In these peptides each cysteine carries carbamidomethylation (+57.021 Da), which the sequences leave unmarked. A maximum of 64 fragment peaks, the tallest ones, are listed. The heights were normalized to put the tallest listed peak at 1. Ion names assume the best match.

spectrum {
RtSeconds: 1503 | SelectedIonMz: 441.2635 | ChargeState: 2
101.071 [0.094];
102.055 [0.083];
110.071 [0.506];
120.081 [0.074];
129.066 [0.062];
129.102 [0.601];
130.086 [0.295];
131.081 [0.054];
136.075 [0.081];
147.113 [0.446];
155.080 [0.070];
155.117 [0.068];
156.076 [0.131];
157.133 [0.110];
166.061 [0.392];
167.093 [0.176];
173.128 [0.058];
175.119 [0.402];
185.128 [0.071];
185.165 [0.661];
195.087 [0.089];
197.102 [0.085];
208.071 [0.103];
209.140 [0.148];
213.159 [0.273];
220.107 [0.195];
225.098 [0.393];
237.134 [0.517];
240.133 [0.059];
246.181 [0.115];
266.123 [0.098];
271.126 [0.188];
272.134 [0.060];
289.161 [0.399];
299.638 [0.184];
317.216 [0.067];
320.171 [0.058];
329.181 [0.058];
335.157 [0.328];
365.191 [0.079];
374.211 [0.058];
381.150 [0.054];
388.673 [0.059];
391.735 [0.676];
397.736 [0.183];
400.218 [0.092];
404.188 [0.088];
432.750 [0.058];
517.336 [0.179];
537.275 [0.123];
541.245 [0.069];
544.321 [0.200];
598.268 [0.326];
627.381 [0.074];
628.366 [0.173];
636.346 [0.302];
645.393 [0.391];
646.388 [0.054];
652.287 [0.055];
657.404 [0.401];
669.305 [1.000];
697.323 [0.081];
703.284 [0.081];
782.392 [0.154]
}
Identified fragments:
129.102,y1-H2O
237.134,b2
110.071,Imm-H
147.113,y1
645.393,y6
636.346,b6
130.086,y1-NH3
517.336,y5
628.366,y6-NH3
209.140,a2
246.181,y2
101.071,Imm-Q
400.218,int QSLA
365.191,b3
627.381,y6-H2O
317.216,y3
432.750,p-NH3++
329.181,int QSL
Match: VHQSLAVK, 0.99
Formula: C39H68N12O11
Theoretical neutral mass: 880.5131 Da
Precursor mass error: -0.7 ppm
Share of listed intensity explained: 33%
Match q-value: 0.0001
Taxon: Mus musculus

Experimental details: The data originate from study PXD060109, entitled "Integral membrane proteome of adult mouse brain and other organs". Derived from Mus musculus. The sample: genotype: wild type; material: bladder; extract: integral membrane fraction (carbonate-extracted); time: adult. Protein digestion was performed with trypsin.